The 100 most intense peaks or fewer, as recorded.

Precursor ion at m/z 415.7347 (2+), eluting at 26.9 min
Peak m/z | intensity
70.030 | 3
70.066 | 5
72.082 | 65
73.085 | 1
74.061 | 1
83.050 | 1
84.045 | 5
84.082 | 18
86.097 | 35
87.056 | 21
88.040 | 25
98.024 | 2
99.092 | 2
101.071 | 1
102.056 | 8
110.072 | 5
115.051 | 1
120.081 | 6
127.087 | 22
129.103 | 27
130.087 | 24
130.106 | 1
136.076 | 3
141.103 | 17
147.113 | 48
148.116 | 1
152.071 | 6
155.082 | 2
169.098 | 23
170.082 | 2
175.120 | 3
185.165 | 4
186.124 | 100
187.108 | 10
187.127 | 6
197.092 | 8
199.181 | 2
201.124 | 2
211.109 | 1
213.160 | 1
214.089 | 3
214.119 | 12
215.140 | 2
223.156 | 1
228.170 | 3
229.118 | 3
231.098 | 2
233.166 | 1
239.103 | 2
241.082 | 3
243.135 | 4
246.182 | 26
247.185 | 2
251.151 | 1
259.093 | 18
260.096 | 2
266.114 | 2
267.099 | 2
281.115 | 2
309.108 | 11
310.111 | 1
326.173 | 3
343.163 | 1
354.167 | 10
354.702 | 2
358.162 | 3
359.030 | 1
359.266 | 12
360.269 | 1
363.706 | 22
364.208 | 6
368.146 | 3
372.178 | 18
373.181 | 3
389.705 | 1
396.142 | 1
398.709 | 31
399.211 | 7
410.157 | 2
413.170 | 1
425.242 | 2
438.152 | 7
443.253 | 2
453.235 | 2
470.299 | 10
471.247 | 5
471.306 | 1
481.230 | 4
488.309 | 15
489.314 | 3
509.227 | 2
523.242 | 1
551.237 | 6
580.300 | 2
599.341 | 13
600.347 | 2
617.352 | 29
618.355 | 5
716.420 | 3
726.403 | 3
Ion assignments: 72.082 -> immonium V; 73.085 -> immonium V iso1; 84.045 -> immonium E-H2O; 84.082 -> immonium K-NH3; 86.097 -> immonium L/I; 87.056 -> a1; 102.056 -> immonium E; 129.103 -> y1-H2O; 130.087 -> y1-NH3; 130.106 -> y1-H2O iso1; 147.113 -> y1; 148.116 -> y1 iso1; 185.165 -> int LV-CO; 186.124 -> a2; 187.127 -> a2 iso1; 197.092 -> b2-NH3; 201.124 -> int VE-CO; 211.109 -> int VE-H2O; 213.160 -> int LV; 214.119 -> b2; 215.140 -> int EL-CO; 228.170 -> y2-H2O; 229.118 -> int VE; 231.098 -> int EE-CO; 241.082 -> int EE-H2O; 243.135 -> int EL; 246.182 -> y2; 247.185 -> y2 iso1; 259.093 -> int EE; 260.096 -> int EE iso1; 343.163 -> b3; 354.167 -> int EEL-H2O; 358.162 -> int VEE; 359.266 -> y3; 360.269 -> y3 iso1; 372.178 -> int EEL; 373.181 -> int EEL iso1; 470.299 -> y4-H2O; 471.247 -> int VEEL; 471.306 -> y4-H2O iso1; 488.309 -> y4; 489.314 -> y4 iso1; 599.341 -> y5-H2O; 600.347 -> y5-H2O iso1; 617.352 -> y5; 618.355 -> y5 iso1; 716.420 -> y6
First choice: NVEELVK
Chance of being right: 0.99
Molecular formula: C36H63N9O13
Error: +0.4 ppm
Cleavages seen: 6 of 6
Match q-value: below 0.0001
Protein: Mannitol dehydrogenase (FUG_LOCUS170439, Q86ZP3)

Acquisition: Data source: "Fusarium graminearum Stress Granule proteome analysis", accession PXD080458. The sample originates from Fusarium graminearum. The sample: extract: stress granule-enriched fraction. Digested with trypsin. Acquired on Q Exactive.